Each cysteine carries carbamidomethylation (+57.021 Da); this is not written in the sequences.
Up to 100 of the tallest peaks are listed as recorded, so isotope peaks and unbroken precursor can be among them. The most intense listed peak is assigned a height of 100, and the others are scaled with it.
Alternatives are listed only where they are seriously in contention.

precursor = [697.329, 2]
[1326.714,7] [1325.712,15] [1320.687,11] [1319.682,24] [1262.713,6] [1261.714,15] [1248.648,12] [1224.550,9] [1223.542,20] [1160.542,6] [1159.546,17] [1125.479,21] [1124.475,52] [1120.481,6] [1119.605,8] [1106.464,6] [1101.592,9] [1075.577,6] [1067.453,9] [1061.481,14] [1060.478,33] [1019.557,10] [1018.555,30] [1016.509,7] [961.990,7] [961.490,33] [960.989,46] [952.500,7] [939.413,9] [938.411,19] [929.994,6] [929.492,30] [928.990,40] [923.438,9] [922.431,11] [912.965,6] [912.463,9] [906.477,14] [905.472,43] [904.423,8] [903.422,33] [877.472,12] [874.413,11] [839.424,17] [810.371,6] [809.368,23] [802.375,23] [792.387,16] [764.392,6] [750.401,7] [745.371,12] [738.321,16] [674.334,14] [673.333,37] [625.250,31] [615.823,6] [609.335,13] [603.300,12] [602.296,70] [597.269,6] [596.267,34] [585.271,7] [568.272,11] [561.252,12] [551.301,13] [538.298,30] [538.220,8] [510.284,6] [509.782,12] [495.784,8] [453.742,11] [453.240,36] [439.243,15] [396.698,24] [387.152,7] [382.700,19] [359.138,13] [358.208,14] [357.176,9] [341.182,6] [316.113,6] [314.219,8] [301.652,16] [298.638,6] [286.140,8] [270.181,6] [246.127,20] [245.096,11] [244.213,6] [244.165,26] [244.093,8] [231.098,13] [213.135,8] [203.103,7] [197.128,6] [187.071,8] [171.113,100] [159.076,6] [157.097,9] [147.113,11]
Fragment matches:
ion	m/z
y1	147.113
b2	171.113
b3	270.181
internal-VGE	286.140
internal-GEE	316.113
internal-GEEA	387.152
y4	538.220
y5-CH4SO	561.252
y5	625.250
y6-CH4SO	674.334
y7-CH4SO	745.371
y7	809.368
y7 iso1	810.371
y8-CH4SO	874.413
y8	938.411
y8 iso1	939.413
y10-CH4SO	1060.478
y10-CH4SO iso1	1061.481
y9	1067.453
y10-H2O	1106.464
y10	1124.475
y10 iso1	1125.479
y11-CH4SO	1159.546
y11-CH4SO iso1	1160.542
y11	1223.542
y11 iso1	1224.550
Best candidate: AVVGEEALSM[Oxidation]EDK [near certain, 99%]
Modifications: oxidation on M10
Molecular formula: C57H96N14O24S
Calculated mass: 1392.6443 Da
Cleavages seen: 8 of 12
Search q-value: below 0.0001

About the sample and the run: This sample is of Entamoeba histolytica HM-1:IMSS origin. Sample details: strain: HM-1:IMSS; material: trophozoites; genotype: empty vector (pEhEx-HA mock); treatment: DSP crosslinking; medium: BIS medium; extract: anti-HA co-immunoprecipitation eluate. Enzyme used for proteolysis: trypsin. Data were collected on Orbitrap Fusion Lumos.